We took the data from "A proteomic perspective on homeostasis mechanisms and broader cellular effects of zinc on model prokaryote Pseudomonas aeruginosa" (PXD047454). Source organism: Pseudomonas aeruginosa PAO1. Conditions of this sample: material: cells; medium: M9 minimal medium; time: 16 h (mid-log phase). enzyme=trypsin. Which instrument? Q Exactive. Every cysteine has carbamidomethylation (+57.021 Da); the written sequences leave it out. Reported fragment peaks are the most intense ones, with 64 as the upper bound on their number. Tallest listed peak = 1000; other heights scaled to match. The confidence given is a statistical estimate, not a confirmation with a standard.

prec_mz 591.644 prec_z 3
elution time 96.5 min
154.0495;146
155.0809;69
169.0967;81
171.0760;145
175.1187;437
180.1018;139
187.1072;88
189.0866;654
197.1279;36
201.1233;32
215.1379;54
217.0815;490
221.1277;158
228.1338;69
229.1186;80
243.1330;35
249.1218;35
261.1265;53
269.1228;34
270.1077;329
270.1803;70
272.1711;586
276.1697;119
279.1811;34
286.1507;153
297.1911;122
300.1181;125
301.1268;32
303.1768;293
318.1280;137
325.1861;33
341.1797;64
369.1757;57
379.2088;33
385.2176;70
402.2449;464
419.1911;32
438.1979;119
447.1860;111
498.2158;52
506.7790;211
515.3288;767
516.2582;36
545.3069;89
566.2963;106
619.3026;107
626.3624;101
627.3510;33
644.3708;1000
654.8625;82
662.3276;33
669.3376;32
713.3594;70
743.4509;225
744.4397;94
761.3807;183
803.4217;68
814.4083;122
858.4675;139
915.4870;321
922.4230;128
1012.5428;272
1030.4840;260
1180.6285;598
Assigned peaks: 175.1187 (y1) | 303.1768 (y2) | 402.2449 (y3) | 515.3288 (y4) | 644.3708 (y5) | 858.4675 (y7) | 915.4870 (y8) | 1012.5428 (y9) | 506.7790 (y9^2) | 1180.6285 (y11) | 654.8625 (y12^2) | 217.0815 (b2) | 318.1280 (b3) | 761.3807 (b7) | 1030.4840 (b10) | 286.1507 (y2-NH3) | 385.2176 (y3-NH3) | 626.3624 (y5-H2O) | 627.3510 (y5-NH3) | 300.1181 (b3-H2O) | 447.1860 (b4-H2O) | 189.0866 (a2) | 155.0809 (int PG) | 169.0967 (int PA) | 201.1233 (int VE-CO) | 215.1379 (int EL-CO) | 221.1277 (int TF-CO) | 228.1338 (int VQ) | 229.1186 (int VE) | 243.1330 (int EL) | 249.1218 (int TF) | 270.1077 (int PGD) | 276.1697 (int FK) | 297.1911 (int KPA) | 369.1757 (int PGDV) | 438.1979 (int PAPGD) | 498.2158 (int PGDVE)
Possible sequences:
1. SETFKPAPGDVELVQR (secure)
Mods: none | Formula: C78H125N21O26 | Theoretical neutral mass: 1771.9105 Da | Intensity explained: 76% | From protein: ADP-ribose pyrophosphatase (aspP, Q9HUJ4) | Position in protein: 2-17